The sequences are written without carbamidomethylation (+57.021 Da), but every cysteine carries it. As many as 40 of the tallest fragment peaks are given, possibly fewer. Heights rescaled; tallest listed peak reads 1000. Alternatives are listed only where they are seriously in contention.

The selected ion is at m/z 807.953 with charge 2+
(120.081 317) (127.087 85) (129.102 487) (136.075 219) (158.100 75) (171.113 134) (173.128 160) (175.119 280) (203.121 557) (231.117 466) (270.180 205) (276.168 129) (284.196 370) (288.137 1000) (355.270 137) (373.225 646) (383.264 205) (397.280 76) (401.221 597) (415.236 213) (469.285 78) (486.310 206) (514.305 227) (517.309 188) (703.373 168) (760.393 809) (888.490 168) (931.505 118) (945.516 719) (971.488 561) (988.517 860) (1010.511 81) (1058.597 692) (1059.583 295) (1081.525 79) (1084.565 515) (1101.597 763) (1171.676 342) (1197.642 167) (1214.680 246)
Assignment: MVGLIIGK[+43.0058]GGEQITR
Confidence: very likely
Competing matches: none found
Mods: carbamylation on K8
Elemental formula: C69H123N21O21S
Calculated monoisotopic mass: 1613.8923 Da
Backbone bonds with an ion: 10 of 14
Source protein: K Homology domain-containing protein (DPMN_150610, A0A9D4FE32)
Protein positions: 123-137
Taxon: Dreissena polymorpha
Precursor neutral mass: 1613.891 Da
Residues the ladder does not order: M1-V2, G7-K8, G10-E11, Q12-I13
Assignments: 288.14 b3, 988.52 y9, 760.39 y7, 1101.60 y10, 373.23 a4, 401.22 b4, 971.49 y9-NH3, 203.12 a2, 1084.57 y10-NH3, 231.12 b2, 284.20 internal GLI, 175.12 y1, 1214.68 y11, 514.31 b5, 486.31 a5, 383.26 internal VGLI, 270.18 internal VGL, 517.31 y4, 703.37 y6, 171.11 internal GL, 276.17 y2, 397.28 internal GLII

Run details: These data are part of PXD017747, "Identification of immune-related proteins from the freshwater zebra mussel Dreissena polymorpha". Organism(s): Dreissena polymorpha. The proteins were cleaved with trypsin. The data come from Q Exactive HF.